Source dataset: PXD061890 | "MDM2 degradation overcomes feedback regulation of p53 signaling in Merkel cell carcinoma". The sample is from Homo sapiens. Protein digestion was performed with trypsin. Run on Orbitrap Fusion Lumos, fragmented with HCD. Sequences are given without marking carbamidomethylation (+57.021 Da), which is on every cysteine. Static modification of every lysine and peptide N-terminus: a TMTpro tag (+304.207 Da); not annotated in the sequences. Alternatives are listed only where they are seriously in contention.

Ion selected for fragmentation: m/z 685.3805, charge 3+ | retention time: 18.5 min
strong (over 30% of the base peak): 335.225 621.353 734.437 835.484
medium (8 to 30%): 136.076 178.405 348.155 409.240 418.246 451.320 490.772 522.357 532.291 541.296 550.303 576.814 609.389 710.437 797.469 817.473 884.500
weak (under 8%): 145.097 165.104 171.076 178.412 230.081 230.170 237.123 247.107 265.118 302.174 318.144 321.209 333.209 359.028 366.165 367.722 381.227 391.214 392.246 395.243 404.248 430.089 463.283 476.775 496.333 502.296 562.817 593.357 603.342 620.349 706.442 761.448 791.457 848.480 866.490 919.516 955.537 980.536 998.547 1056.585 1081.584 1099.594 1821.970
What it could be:
  SASALTYTASSTSAK - 0.99
Elemental formula: C76[13C]14H150N18[15N]4O31
Monoisotopic mass: 2053.1188 Da
Mass error: +0.4 ppm
Matched intensity: 56%
Bond coverage: 13 of 14
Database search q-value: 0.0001
Protein: Ubiquitin carboxyl-terminal hydrolase 31 (USP31, Q70CQ4)
Residues: 1117-1131
Neutral mass: 2053.120 Da
Fragment ions: y1+ = 451.320 | y2+ = 522.357 | y3+ = 609.389 | y4+ = 710.437 | y5+ = 797.469 | y6+ = 884.500 | y7+ = 955.537 | y8+ = 1056.585 | b1+ = 392.246 | b2+ = 463.283 | b4+ = 621.353 | b5+ = 734.437 | b6+ = 835.484 | b7+ = 998.547 | b8+ = 1099.594 | y6-H2O+ = 866.490 | b4-H2O+ = 603.342 | b6-H2O+ = 817.473 | b7-H2O+ = 980.536 | b8-H2O+ = 1081.584 | a4+ = 593.357 | a5+ = 706.442 | internal TY-CO = 237.123 | internal TY-H2O = 247.107 | internal TY = 265.118 | internal TYT-H2O = 348.155 | internal TYT = 366.165 | imm. Y = 136.076